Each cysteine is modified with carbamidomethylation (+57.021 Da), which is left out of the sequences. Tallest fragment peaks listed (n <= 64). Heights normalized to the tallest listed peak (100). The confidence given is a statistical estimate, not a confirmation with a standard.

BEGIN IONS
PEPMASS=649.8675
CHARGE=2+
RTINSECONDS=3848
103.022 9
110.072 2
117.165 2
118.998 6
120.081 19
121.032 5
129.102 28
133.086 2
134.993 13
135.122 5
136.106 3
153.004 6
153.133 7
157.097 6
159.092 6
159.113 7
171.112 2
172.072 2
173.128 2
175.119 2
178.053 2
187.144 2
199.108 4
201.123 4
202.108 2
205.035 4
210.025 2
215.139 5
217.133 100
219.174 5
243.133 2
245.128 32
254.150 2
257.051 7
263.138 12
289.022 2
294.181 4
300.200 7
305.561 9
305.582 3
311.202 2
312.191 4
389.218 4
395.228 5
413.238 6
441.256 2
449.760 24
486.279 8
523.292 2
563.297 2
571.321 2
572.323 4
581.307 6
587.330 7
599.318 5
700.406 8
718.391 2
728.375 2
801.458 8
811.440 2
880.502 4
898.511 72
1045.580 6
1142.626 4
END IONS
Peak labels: y1 +K[Label:13C(6)] 153.133; y2 +F 300.200; y3 +W 486.279; y4 +T 587.330; y5 +L 700.406; y6 +T 801.458; y7 +P 898.511; y7^2 449.760; y8 +F 1045.580; y8^2 523.292; y9 +P 1142.626; b2 +GV 157.097; b3 +P 254.150; b6 +FPT 599.318; y1-18 135.122; y1-17 136.106; y7-18 880.502; b6-18 581.307; a2 129.102; a6 571.321; int(PT-28) 171.112; int(TL-28) 187.144; int(PT) 199.108; int(TL) 215.139; int(PF-28) 217.133; int(PF) 245.128; int(PTL-18) 294.181; int(PTL) 312.191; int(PTLT) 413.238; F immonium 120.081; W immonium 159.092
Top candidate: GVPFPTLTWFK[Label:13C(6)] [0.99]
Elemental formula: C60[13C]6H93N13O14 | Calculated mass: 1297.7166 Da | Precursor error: +2.9 ppm | Bond coverage: 9 of 10 | From protein: Titin (Ttn, A2ASS6) | Organism: Mus musculus | Precursor neutral mass: 1297.720 Da

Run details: The sample comes from Mus musculus. Conditions of this sample: treatment: pulsed SILAC heavy lysine diet. The proteins underwent trypsin digestion. MS/MS fragmentation: HCD.